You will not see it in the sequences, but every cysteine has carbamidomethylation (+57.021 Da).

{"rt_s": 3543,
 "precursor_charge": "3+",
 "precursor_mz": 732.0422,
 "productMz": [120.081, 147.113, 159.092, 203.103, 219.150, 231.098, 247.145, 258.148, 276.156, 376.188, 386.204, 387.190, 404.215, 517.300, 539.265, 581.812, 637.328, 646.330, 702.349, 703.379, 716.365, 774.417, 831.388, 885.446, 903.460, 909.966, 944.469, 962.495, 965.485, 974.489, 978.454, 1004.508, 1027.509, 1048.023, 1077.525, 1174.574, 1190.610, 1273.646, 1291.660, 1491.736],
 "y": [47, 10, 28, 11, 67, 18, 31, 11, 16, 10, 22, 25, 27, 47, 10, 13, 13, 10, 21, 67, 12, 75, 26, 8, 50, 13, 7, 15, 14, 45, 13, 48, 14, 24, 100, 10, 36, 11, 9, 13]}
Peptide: VFEIRTTDDLTEAWLQEK
P(correct): 99%
Molecular formula: C98H152N24O33
Calculated mass: 2193.0954 Da
Error: +4.3 ppm
Share of listed intensity explained: 89%
Cleavages seen: 13 of 17
From protein: Glia maturation factor gamma (GMFG, O60234)
Location: 120-137
Protein's organism: Homo sapiens
Observed mass: 2193.105 Da
Fragment assignments: b_9+ (1077.525), y_6+ (774.417), y_5+ (703.379), a_2+ (219.150), y_7+ (903.460), y_8+ (1004.508), immonium F (120.081), y_4+ (517.300), y_16++ (974.489), b_10+ (1190.610), b_2+ (247.145), immonium W (159.092), y_3+ (404.215), y_3-NH3+ (387.190), y_17++ (1048.023), y_3-H2O+ (386.204), internal TE (231.098), y_2+ (276.156), b_8+ (962.495), y_16-H2O++ (965.485), b_13+ (1491.736), y_15++ (909.966), b_11-H2O++ (637.328), internal TT (203.103), y_2-H2O+ (258.148), b_11-H2O+ (1273.646), b_3+ (376.188), b_9++ (539.265), y_1+ (147.113), b_11++ (646.330), b_11+ (1291.660), y_7-H2O+ (885.446)

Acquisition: Biological source: Homo sapiens. The protease here was trypsin. The data were collected using HCD fragmentation.